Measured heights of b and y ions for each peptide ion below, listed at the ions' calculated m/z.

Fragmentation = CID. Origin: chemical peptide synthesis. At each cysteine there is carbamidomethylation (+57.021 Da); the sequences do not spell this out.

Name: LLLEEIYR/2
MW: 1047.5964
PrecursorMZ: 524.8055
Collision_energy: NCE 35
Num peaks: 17
175.119 1 y1
227.175 25 b2
290.658 1 y4++
338.182 9 y2
340.259 6 b3
355.179 1 y5++
411.721 15 y6++
451.266 6 y3
468.263 2 y7++
469.302 7 b4
580.309 17 y4
598.345 4 b5
709.352 29 y5
711.429 6 b6
822.436 100 y6
874.492 3 b7
935.520 3 y7

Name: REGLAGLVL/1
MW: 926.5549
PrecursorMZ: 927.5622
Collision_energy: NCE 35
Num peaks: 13
286.151 14 b2
343.172 5 b3
344.254 1 y3
401.276 1 y4
456.257 12 b4
472.313 1 y5
527.294 14 b5
584.315 15 b6
585.397 3 y6
642.419 2 y7
697.399 39 b7
771.461 4 y8
796.468 100 b8

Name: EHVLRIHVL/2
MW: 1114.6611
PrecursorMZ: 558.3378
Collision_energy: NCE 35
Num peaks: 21
231.170 5 y2
240.134 1 b4++
241.160 1 y4++
267.109 11 b2
319.211 1 y5++
366.177 12 b3
368.229 5 y3
425.287 1 y7++
443.256 38 b7++
479.261 17 b4
481.313 3 y4
492.791 100 b8++
493.817 15 y8++
635.362 4 b5
637.414 7 y5
748.446 7 b6
750.498 16 y6
849.567 19 y7
885.505 9 b7
984.574 1 b8
986.626 1 y8

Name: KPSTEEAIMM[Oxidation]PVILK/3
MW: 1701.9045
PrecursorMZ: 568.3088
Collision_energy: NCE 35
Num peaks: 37
187.144 1 y3++
207.621 2 b4++
226.155 2 b2
260.197 20 y2
272.142 1 b5++
285.205 5 y5++
313.187 1 b3
336.664 1 b6++
358.722 9 y6++
372.182 10 b7++
373.281 17 y3
424.243 100 y7++
428.724 22 b8++
472.349 6 y4
480.785 34 y8++
494.244 19 b9++
516.303 10 y9++
543.277 10 b5
569.402 1 y5
580.825 2 y10++
616.289 4 b11++
645.346 11 y11++
665.823 12 b12++
672.320 9 b6
716.438 73 y6
722.365 29 b13++
739.386 6 y13++
743.357 57 b7
778.907 21 b14++
847.478 76 y7
856.441 62 b8
960.562 5 y8
987.482 5 b9
1031.599 1 y9
1134.517 2 b10
1160.642 1 y10
1289.684 1 y11

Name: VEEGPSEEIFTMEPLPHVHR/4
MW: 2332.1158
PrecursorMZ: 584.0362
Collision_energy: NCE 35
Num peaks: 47
175.119 1 y1
183.440 1 y4+++
206.127 1 y3++
229.118 8 b2
274.656 1 y4++
285.836 1 y7+++
312.178 1 y2
323.183 2 y5++
358.161 4 b3
372.531 1 y9+++
379.725 1 y6++
411.246 1 y3
415.182 2 b4
428.251 13 y7++
455.236 1 y11+++
492.772 24 y8++
492.931 24 y12+++
512.235 1 b5
548.305 1 y4
558.293 41 y9++
599.267 1 b6
607.970 1 y15+++
608.816 58 y10++
640.321 1 y16+++
645.358 1 y5
682.351 100 y11++
702.342 6 y18+++
720.342 1 b19+++
728.310 4 b7
738.893 8 y12++
758.442 1 y6
803.414 2 y13++
855.495 1 y7
857.352 29 b8
867.935 1 y14++
911.451 1 y15++
961.946 1 b17++
970.436 19 b9
984.537 1 y8
988.488 1 y17++
1053.010 1 y18++
1117.505 4 b10
1117.531 4 y19++
1216.625 1 y10
1218.552 2 b11
1349.593 1 b12
1478.635 1 b13

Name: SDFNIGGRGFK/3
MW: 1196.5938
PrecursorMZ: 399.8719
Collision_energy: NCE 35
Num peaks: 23
147.113 1 y1
147.594 1 y2++
176.105 3 y3++
203.066 100 b2
254.156 1 y4++
282.666 7 y5++
294.181 1 y2
311.177 78 y6++
350.135 8 b3
351.203 4 y3
367.719 69 y7++
424.206 1 b8++
452.717 1 b9++
464.178 4 b4
555.788 54 y10++
564.325 1 y5
577.262 5 b5
621.347 7 y6
634.283 1 b6
691.305 1 b7
734.431 2 y7
848.474 1 y8
904.427 1 b9

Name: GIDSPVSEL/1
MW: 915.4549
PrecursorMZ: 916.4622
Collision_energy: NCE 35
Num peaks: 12
286.140 1 b3
348.177 2 y3
373.172 2 b4
447.245 1 y4
470.225 2 b5
544.298 66 y5
569.293 33 b6
631.330 19 y6
656.325 22 b7
746.357 5 y7
785.368 100 b8
859.441 1 y8

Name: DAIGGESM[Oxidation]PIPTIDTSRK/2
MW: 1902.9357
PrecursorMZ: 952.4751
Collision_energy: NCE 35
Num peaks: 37
300.155 1 b3
303.214 1 y2
357.177 2 b4
390.246 2 y3
414.198 1 b5
491.294 21 y4
515.798 2 y9++
543.241 3 b6
564.325 1 y10++
606.321 20 y5
630.273 4 b7
637.842 2 y11++
681.358 5 y12++
719.405 7 y6
745.880 2 y13++
774.390 6 y14++
777.308 9 b8
802.901 18 y15++
820.452 4 y7
859.443 5 y16++
874.361 2 b9
879.422 2 b17++
894.962 45 y17++
917.505 100 y8
987.445 11 b10
1030.589 2 y9
1084.498 1 b11
1127.642 55 y10
1185.546 2 b12
1274.677 6 y11
1298.630 7 b13
1361.709 10 y12
1413.657 8 b14
1490.752 1 y13
1514.704 1 b15
1604.795 3 y15
1757.837 1 b17

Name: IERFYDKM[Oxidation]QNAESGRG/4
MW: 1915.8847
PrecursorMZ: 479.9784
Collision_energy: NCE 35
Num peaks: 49
145.085 1 y3++
188.601 2 y4++
200.121 1 b3++
232.140 1 y2
243.134 2 b2
253.122 2 y5++
273.655 1 b4++
289.162 10 y3
318.168 1 b7+++
345.662 1 y7++
355.187 3 b5++
365.173 1 y10+++
367.180 1 b8+++
376.194 58 y4
399.235 2 b3
403.516 1 y11+++
409.691 2 y8++
409.866 2 b9+++
412.701 8 b6++
457.870 3 y12+++
471.559 100 b11+++
505.237 66 y5
514.573 45 b12+++
543.584 8 b13+++
546.303 2 b4
547.256 5 y10++
550.266 1 b8++
558.927 15 y14+++
562.591 1 b14+++
576.274 10 y6
601.941 31 y15+++
604.770 8 y11++
614.295 9 b9++
614.625 9 b15+++
671.316 26 b10++
686.302 1 y12++
690.317 1 y7
706.835 24 b11++
709.367 2 b5
771.356 4 b12++
818.375 1 y8
824.394 2 b6
837.886 1 y14++
843.383 1 b14++
902.408 1 y15++
952.489 1 b7
965.411 1 y9
1093.505 1 y10
1099.524 1 b8